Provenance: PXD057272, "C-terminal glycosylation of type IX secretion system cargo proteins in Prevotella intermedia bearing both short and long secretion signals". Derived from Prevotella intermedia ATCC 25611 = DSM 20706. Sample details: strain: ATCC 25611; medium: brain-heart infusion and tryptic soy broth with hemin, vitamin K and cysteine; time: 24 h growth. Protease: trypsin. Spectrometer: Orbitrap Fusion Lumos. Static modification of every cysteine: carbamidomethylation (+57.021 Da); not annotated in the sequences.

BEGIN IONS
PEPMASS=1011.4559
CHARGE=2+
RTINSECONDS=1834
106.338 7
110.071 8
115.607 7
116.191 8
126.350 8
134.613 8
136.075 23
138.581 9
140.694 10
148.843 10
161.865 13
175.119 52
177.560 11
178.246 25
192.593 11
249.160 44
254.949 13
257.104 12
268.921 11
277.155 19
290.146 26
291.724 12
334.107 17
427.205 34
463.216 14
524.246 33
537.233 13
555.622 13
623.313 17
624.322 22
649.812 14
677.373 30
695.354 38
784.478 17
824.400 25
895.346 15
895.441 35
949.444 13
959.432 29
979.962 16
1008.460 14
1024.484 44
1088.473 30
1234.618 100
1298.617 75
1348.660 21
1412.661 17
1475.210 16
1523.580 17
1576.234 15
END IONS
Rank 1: YIADM[Oxidation]NPIEAM[Oxidation]NSIHDR
Reliability: firm, 99%
Monoisotopic mass: 2020.8983 Da | Cleavages seen: 9 of 16 | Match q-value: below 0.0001 | Observed mass: 2020.897 Da
Fragment assignments: 110.071 imm. H; 136.075 imm. Y; 175.119 y1; 249.160 a2; 277.155 b2; 290.146 y2; 334.107 internal ADM[Oxidation]; 427.205 y3; 463.216 b4; 649.812 y11++; 824.400 y7-CH4SO; 895.441 y8-CH4SO; 959.432 y8; 1024.484 y9-CH4SO; 1088.473 y9; 1234.618 y11-CH4SO; 1298.617 y11; 1348.660 y12-CH4SO; 1412.661 y12